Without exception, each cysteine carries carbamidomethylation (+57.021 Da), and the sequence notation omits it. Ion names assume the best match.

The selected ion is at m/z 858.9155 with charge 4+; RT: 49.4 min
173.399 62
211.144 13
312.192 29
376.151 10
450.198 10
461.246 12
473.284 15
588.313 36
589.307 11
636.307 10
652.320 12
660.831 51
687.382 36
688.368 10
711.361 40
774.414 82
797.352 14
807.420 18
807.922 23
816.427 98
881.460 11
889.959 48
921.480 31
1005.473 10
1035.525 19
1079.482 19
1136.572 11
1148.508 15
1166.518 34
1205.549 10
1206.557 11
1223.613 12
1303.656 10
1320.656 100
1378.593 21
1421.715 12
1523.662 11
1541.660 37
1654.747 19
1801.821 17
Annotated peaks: 1320.656: y12, 816.427: y15(2+), 774.414: y7, 660.831: y12(2+), 889.959: y16(2+), 711.361: y13(2+), 1541.660: b16, 588.313: y5, 687.382: y6, 1166.518: b13, 921.480: y8, 312.192: int PLT, 807.922: y15-17(2+), 1378.593: b15, 1654.747: b17, 1079.482: b12, 1035.525: y9, 807.420: y15-18(2+), 1801.821: b18, 1148.508: b13-18, 473.284: y4, 797.352: b8, 211.144: int PL, 652.320: y12-17(2+), 1421.715: y13, 1223.613: y11, 461.246: y8(2+), 1136.572: y10, 881.460: y16-17(2+), 1523.662: b16-18, 376.151: int PN[Deamidated]Y, 450.198: b5, 636.307: int PN[Deamidated]YIF
Assignment: GGTAYFAEGPGASPN[Deamidated]YIFPLTPSTNFSVDNLAR - 0.95
Theoretical neutral mass: 3431.6310 Da; Mass error: +0.6 ppm; Share of listed intensity explained: 88%; Cleavages seen: 18 of 32; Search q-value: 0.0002; Source protein: Periplasmic oligopeptide-binding protein (oppA, A0A0D8FXN5); Protein positions: 56-88; Neutral mass: 3431.633 Da; Order taken from the database: G1-Y5, F6-E8, G9-A12, P14-N15, P19-L20, N30-R33

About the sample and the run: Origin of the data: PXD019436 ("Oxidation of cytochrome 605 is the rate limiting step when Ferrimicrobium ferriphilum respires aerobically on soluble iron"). Biological source: Ferrimicrobium acidiphilum DSM 19497. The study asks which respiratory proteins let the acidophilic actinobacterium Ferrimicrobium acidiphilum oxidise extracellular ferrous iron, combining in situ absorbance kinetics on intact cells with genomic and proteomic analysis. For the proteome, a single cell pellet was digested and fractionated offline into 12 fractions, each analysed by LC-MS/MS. Conditions of this sample: run type: fraction series; strain: DSM 19497; material: cells; fraction: basic reverse phase fraction 02. The protein sample was treated with trypsin for digestion. Data were collected with HCD fragmentation on Orbitrap Fusion.